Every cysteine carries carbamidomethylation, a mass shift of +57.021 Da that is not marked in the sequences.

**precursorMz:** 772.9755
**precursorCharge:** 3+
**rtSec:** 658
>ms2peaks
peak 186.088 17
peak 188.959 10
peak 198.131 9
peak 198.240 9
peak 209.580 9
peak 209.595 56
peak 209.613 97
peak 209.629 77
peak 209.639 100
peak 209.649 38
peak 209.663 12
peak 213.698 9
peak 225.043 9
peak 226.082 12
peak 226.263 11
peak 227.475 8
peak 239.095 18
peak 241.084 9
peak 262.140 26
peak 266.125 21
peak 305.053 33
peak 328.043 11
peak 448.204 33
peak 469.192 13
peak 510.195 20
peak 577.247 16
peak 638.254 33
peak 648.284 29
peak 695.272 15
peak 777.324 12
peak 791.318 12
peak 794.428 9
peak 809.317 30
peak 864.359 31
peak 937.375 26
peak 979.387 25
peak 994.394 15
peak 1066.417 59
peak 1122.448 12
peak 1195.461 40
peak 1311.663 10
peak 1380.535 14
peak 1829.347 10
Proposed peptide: HQS[+27.9949]EQGNQGQESDSEAEGEDK
Conf.: fair, 80%
Lower-ranked matches: [+27.9949]-HQSEQGNQGQESDSEAEGEDK (speculative, 5%)
Too few site-determining ions to place the modification firmly.
Protein match: SPARC-like protein 1 (Sparcl1, P70663); Neutral mass: 2315.905 Da
Ion assignments, taking the likeliest candidate:
186.088: internal-QG
262.140: y2
266.125: b2
448.204: y4
469.192: b8^2
510.195: b4
577.247: y5
638.254: b5
648.284: y6
695.272: b6
777.324: y7
809.317: b7
864.359: y8
937.375: b8
979.387: y9
994.394: b9
1066.417: y10
1122.448: b10
1195.461: y11
1380.535: y13

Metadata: organism=Mus musculus. Experimental condition: material: cerebrospinal fluid. Enzyme used for proteolysis: trypsin. Setup: Q Exactive HF, HCD.